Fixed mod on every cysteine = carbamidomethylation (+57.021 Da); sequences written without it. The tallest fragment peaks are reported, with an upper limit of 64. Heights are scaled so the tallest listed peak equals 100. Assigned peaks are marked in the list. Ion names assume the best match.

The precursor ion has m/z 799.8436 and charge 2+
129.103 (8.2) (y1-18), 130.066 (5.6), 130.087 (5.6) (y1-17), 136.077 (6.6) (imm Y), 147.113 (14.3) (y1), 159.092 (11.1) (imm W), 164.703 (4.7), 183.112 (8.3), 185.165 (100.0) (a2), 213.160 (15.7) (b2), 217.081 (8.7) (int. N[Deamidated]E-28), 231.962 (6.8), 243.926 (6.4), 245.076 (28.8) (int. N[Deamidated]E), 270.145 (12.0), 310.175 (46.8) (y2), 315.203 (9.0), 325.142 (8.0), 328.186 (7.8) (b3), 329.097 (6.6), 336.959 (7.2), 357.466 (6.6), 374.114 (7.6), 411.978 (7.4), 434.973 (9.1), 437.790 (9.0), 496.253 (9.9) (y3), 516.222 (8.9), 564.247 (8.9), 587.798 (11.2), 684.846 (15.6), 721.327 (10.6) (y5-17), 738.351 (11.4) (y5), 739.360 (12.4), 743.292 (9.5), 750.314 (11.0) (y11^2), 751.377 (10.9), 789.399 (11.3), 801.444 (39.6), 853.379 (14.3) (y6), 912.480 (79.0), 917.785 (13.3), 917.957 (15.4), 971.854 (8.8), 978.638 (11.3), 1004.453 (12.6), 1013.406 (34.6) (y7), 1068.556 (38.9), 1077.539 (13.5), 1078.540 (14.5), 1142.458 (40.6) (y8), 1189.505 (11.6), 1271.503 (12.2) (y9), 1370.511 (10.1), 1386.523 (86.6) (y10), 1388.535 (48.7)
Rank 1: VLN[Deamidated]EECDQNWYK
P(correct): 99%
Modifications: deamidation on N3; Chemical formula: C69H99N17O25S; Monoisotopic mass: 1597.6719 Da; Bonds covered: 10 of 11; Protein match: Growth factor receptor-bound protein 2 (GRB2, P62993); Position in protein: 27-38; Organism: Homo sapiens; Neutral mass: 1597.673 Da; Order taken from the database: Q8-N9

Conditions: Origin (species): Homo sapiens. Sample conditions: material: cells; genotype: EGFR S1039A; extract: EGFR immunoprecipitate; method: AP-MS, Q Exactive. Digestion: trypsin. Fragmented by HCD.